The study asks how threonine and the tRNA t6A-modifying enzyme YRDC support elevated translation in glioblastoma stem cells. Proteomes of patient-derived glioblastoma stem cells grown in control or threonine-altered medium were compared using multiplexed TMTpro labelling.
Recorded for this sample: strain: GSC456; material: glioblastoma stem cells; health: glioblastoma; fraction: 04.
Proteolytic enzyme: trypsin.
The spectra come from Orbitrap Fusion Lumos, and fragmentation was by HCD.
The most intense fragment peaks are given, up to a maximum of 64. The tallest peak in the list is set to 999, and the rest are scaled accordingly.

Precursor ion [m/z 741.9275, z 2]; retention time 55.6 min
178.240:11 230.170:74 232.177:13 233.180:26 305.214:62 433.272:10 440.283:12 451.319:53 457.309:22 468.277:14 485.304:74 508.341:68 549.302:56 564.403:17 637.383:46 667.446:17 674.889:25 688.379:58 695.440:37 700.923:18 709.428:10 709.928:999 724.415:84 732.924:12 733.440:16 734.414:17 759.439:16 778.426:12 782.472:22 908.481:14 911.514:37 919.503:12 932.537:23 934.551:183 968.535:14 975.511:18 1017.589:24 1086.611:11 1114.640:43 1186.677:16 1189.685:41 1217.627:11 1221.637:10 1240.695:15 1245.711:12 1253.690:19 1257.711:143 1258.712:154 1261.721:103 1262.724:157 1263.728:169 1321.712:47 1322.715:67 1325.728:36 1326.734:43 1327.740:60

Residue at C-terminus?
The residue is lysine (K).

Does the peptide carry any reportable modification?
Yes, specifically a TMTpro tag on the N-terminus, oxidation on M2 and a TMTpro tag on K8.

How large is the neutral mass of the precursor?
Applying (m/z − 1.00728) × 2 yields 1481.840 Da.

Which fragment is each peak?
451.319	y(1)
508.341	y(2)
637.383	y(3)
724.415	y(4)
934.551	y(6)
549.302	b(2)
759.439	b(4)
975.511	b(6)
1017.589	y(7)-CH4SO
485.304	b(2)-CH4SO
695.440	b(4)-CH4SO
782.472	b(5)-CH4SO
911.514	b(6)-CH4SO
968.535	b(7)-CH4SO
709.928	precursor-CH4SO(2+)
732.924	precursor-H2O(2+)
305.214	whole tag

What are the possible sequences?
[TMTpro]-PM[Oxidation]PLSEGK[TMTpro]
Est. probability: 0.98
Other possibilities: none close

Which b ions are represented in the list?
b2, b4 and b6.

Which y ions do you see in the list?
y1, y2, y3, y4 and y6.

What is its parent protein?
Bcl-2-like protein 13 (BCL2L13, Q9BXK5), residues 451 to 458.

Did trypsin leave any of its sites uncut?
It has none.